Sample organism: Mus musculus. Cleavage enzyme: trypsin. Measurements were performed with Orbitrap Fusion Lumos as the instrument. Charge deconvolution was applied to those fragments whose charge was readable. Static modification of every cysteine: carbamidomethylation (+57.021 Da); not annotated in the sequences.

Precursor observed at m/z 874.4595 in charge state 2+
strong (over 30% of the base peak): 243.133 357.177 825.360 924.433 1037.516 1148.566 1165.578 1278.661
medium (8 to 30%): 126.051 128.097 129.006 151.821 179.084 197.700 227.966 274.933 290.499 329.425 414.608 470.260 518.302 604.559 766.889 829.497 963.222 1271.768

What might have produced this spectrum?
LENLLQLVSAEDFEK
Conf.: 99%

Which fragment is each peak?
1037.516 y9, 1165.578 y10, 924.433 y8, 1278.661 y11, 357.177 b3, 1148.566 y10-NH3, 825.360 y7, 243.133 b2, 470.260 b4

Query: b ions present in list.
b2, b3 and b4.

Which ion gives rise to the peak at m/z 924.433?
The m/z 924.433 peak is y8, meaning the last 8 residues (VSAEDFEK), charge 1+.

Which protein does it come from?
Dedicator of cytokinesis protein 8 (Dock8, Q8C147), residues 211 to 225; the same sequence is also encoded elsewhere (other genes: 1).